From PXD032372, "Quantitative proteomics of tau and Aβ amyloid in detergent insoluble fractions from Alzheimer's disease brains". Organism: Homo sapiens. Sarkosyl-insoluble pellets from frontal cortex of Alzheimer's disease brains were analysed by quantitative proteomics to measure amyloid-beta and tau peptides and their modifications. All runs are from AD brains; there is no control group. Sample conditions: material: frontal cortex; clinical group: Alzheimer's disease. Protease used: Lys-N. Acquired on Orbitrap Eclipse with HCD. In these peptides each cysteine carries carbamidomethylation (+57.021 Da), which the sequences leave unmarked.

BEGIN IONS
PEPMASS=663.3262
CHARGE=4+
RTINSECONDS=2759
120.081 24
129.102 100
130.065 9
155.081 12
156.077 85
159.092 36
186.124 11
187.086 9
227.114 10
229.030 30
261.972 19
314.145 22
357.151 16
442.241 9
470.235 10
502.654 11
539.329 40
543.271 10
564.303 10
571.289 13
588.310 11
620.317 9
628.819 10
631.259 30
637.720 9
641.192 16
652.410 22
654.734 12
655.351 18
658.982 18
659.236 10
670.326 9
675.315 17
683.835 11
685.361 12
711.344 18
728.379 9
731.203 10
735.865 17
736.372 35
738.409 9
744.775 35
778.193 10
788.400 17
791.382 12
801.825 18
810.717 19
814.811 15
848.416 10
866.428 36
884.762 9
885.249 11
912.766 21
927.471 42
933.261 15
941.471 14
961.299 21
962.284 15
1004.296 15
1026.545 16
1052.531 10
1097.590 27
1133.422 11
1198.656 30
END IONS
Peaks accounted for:
ion	m/z
y1	156.077
y3	357.151
y4	470.235
y6	670.326
y9	941.471
y14++	735.865
b7	866.428
b8	1052.531
b13++	791.382
y13-NH3++	683.835
b7-H2O	848.416
imm. W	159.092
Suggested sequence: KHIQETEWQSQEGKTGLEAISNH
Confidence: 90%
Modified residues: none
Monoisotopic mass: 2649.2783 Da
Explained intensity: 22%
Protein match: SPARC-like protein 1 (SPARCL1, Q14515)
Location: 286-308
Probable second peptide in the scan: KTAVCDIPPRGL/2 at m/z 663.86, with y5 539.329, b6 675.315, b7 788.400, y8 927.471, y9 1026.545